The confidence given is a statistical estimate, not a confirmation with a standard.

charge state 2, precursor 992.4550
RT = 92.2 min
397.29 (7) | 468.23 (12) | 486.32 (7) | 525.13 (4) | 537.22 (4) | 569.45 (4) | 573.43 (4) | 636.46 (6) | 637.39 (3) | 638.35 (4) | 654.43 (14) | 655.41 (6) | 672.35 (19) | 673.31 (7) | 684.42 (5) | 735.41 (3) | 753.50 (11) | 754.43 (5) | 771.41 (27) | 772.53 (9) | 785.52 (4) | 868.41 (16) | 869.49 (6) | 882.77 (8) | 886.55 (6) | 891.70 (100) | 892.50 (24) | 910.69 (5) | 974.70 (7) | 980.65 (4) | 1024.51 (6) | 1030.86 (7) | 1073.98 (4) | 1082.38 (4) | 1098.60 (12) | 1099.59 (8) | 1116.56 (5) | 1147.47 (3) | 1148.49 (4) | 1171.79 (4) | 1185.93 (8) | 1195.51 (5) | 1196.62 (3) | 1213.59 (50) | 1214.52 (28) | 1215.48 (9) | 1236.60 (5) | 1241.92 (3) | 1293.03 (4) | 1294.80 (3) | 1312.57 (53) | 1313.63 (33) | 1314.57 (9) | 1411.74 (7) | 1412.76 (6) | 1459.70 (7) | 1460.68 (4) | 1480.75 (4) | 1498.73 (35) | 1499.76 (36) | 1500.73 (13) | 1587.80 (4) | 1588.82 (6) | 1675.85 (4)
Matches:
- SDPSVSVVDTEDDIQSYK 0.99
Modifications: none | Formula: C83H130N20O36 | Matched intensity: 75% | Cleavages seen: 10 of 17 | Source protein: Small ribosomal subunit protein mS35 mitochondrial conserved domain-containing protein (A0A8W8JKB5) | Protein positions: 304-321 | Organism: Magallana gigas | Observed mass: 1982.895 Da
Ions assigned:
  891.70 y16++
  1312.57 y11
  1213.59 y10
  1499.76 y13 iso1
  1498.73 y13
  1313.63 y11 iso1
  1214.52 y10 iso1
  771.41 b8
  672.35 b7
  868.41 y7
  654.43 b7-H2O
  468.23 b5-H2O
  1098.60 y9
  753.50 y6 or b8-H2O
  772.53 b8 iso1
  1099.59 y9 iso1
  673.31 b7 iso1
  1411.74 y12
  486.32 b5
  397.29 y3
  1459.70 b14
  1412.76 y12 iso1
  655.41 b7-H2O iso1
  886.55 b9
  869.49 y7 iso1
  1195.51 y10-H2O
  1116.56 b11
  638.35 y5
  1460.68 b14 iso1
  1480.75 y13-H2O
  1587.80 b15
  573.43 b6
  735.41 y6-H2O

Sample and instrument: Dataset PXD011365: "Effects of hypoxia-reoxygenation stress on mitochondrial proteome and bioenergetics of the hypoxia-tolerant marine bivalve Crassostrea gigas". The sample comes from Magallana gigas. Sample conditions: material: gill mitochondria; extract: phosphoprotein-enriched mitochondrial proteins. Peptides were produced with trypsin as the protease. Fragmentation type: CID. Fragment m/z values are accurate only to about 0.5.